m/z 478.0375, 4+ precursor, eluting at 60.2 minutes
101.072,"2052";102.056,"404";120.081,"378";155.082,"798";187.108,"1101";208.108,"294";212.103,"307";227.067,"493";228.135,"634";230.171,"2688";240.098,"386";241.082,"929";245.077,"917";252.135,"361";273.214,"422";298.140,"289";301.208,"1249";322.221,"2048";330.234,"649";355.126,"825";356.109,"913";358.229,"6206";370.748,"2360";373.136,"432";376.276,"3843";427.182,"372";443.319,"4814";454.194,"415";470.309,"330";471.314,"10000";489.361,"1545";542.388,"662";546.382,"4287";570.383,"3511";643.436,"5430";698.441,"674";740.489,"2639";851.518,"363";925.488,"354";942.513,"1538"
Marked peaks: 376.28 y1 +K[+229.1629] | 489.36 y2 +L | 546.38 y3 +G | 643.44 y4 +P | 322.22 y4^2 | 740.49 y5 +P | 370.75 y5^2 | 301.21 b1 +[+229.1629]-A | 358.23 b2 +G | 471.31 b3 +I | 570.38 b4 +V | 698.44 b5 +Q | 942.51 b7 +ED | 851.52 y6-NH3 | 925.49 b7-NH3 | 273.21 a1 | 330.23 a2 | 443.32 a3 | 542.39 a4 | 155.08 PG internal | 227.07 ED-H2O internal | 228.14 VQ internal | 245.08 ED internal | 252.14 PPG internal | 355.13 QED-H2O internal | 373.14 QED internal | 101.07 Imm-Q | 102.06 Imm-E | 230.17 intact tag
Possible identities:
- [+229.1629]-AGIVQEDVQPPGLK[+229.1629] - 99%
Modified residues: a TMT 6/10/11-plex tag on the N-terminus and a TMT 6/10/11-plex tag on K14
Elemental formula: C80[13C]8H147N19[15N]2O25
Mass error: +6.4 ppm
Share of listed intensity explained: 92%
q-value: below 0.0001
Source protein: Small integral membrane protein 20 (Smim20, D3Z7Q2)
Position in protein: 47-60
Protein's organism: Mus musculus
Observed mass: 1908.121 Da
Residues the ladder does not order: E6-D7, V8-Q9

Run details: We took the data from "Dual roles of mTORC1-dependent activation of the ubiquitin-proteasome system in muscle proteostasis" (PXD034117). The sample analysed here came from Mus musculus. Experimental condition: material: skeletal muscle. Proteins were cut into peptides with trypsin. Analysis was carried out on Q Exactive HF.